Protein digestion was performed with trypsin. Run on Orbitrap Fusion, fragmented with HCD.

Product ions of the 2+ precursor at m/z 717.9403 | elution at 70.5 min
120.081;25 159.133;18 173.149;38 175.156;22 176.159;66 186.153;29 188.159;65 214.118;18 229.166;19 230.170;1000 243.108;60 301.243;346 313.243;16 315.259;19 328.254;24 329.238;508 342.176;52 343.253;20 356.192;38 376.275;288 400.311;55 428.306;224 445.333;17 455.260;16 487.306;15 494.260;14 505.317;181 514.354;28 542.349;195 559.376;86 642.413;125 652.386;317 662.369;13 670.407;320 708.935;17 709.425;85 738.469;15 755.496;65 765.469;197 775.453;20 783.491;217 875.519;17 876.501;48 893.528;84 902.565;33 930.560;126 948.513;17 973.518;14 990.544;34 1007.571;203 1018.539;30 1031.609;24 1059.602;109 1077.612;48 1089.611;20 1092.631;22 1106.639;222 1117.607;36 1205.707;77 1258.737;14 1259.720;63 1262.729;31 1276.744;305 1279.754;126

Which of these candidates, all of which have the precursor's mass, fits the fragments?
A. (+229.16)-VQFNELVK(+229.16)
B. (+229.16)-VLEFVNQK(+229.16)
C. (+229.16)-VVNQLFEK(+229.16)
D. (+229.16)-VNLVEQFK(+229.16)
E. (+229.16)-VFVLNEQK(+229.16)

C ((+229.16)-VVNQLFEK(+229.16)). Count the b and y ions that match: 4 for A, 4 for B, 14 for C, 4 for D and 4 for E.

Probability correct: 99%
Explained peaks:
120.081 → Imm-F
214.118 → int(VN)
230.170 → intact tag
243.108 → int(NQ)
301.243 → a1+
329.238 → b1+
342.176 → int(VNQ)
356.192 → int(NQL)
376.275 → y1+
400.311 → a2+
428.306 → b2+
455.260 → int(VNQL)
487.306 → y2-H2O+
505.317 → y2+
514.354 → a3+
542.349 → b3+
642.413 → a4+
652.386 → y3+
670.407 → b4+
708.935 → precursor-H2O++
709.425 → precursor-NH3++
755.496 → a5+
765.469 → y4+
783.491 → b5+
875.519 → y5-H2O+
876.501 → y5-NH3+
893.528 → y5+
902.565 → a6+
930.560 → b6+
990.544 → y6-NH3+
1007.571 → y6+
1031.609 → a7+
1059.602 → b7+
1089.611 → y7-NH3+
1106.639 → y7+